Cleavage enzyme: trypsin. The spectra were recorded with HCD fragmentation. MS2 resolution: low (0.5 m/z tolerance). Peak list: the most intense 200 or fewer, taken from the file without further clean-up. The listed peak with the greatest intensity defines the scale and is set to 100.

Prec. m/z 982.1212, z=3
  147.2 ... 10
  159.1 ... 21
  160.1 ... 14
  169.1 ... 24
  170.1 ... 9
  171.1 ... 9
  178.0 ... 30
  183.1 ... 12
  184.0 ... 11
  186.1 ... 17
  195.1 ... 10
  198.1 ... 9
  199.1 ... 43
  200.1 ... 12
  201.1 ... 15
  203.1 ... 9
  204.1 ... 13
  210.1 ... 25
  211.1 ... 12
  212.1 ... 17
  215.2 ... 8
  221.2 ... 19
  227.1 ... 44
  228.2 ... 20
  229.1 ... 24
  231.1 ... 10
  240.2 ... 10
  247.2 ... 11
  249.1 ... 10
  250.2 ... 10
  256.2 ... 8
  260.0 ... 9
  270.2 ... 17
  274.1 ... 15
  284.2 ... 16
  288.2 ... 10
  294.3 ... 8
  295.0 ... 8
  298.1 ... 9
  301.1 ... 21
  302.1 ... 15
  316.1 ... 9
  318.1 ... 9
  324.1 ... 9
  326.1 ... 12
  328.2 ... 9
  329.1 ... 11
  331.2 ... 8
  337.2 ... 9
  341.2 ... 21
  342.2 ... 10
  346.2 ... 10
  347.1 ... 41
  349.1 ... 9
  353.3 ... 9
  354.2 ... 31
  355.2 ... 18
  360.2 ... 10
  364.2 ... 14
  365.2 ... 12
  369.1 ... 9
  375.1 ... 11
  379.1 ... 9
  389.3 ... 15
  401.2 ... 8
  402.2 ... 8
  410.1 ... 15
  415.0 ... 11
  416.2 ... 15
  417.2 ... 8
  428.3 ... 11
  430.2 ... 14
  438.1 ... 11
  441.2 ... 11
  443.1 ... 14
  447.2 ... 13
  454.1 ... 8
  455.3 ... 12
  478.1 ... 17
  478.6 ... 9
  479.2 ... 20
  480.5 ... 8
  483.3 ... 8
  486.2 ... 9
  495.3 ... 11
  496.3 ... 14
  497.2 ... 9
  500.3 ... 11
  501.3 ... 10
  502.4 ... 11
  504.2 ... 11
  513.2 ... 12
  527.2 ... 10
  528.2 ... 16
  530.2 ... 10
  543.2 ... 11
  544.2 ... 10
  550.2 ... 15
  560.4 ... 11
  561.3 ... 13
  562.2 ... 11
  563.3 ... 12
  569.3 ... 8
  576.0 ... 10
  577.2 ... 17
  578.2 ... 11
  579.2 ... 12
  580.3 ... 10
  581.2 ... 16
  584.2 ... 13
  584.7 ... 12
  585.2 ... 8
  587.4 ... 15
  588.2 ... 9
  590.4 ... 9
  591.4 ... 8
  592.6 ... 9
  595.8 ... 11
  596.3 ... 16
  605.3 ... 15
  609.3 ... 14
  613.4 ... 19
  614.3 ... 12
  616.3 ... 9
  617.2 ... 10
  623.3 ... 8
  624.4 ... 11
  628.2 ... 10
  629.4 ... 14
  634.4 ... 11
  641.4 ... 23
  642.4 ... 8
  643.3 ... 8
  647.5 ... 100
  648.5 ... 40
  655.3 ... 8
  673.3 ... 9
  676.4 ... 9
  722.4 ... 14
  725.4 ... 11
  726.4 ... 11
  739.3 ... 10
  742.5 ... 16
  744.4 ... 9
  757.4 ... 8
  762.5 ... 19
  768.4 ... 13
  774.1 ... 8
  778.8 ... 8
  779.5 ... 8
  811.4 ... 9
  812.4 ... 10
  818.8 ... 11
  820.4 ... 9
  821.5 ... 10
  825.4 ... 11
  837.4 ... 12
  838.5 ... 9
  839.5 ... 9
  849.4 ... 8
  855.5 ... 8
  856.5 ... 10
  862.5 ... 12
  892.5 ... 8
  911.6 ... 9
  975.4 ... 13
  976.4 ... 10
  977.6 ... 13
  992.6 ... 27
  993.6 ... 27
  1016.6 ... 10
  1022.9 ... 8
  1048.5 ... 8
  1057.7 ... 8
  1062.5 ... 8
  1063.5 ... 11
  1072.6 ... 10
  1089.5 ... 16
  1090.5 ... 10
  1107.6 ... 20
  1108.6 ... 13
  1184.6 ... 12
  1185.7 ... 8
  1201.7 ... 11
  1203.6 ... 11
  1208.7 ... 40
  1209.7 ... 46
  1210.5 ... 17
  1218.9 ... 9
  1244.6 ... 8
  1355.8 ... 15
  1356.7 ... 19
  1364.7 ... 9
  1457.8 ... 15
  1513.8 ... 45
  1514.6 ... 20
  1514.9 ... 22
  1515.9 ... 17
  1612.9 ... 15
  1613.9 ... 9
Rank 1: LLNNWDVC[+57.0215]ADMVGTFTDTEDPAKFK[+57.0215] (0.45) / LLNNWDVC[+57.0215]ADMVGTFTDTEDPAK[+57.0215]FK (0.30) / something unlisted (0.25)
These differ only in where the modification sits.
Peak labels, taking the likeliest candidate: 159.1 is immonium W; 199.1 is a2; 204.1 is y1; 227.1 is b2; 455.3 is b4; 624.4 is b5-NH3; 641.4 is b5; 642.4 is b5 isotope; 647.5 is y5; 648.5 is y5 isotope; 757.4 is y13^2+; 762.5 is y6; 837.4 is b7-H2O; 855.5 is b7; 992.6 is y8; 1089.5 is y9-H2O; 1107.6 is y9; 1108.6 is y9 isotope; 1184.6 is b10-NH3; 1185.7 is b10-NH3 isotope; 1201.7 is b10; 1208.7 is y10; 1513.8 is y13; 1612.9 is y14; 1613.9 is y14 isotope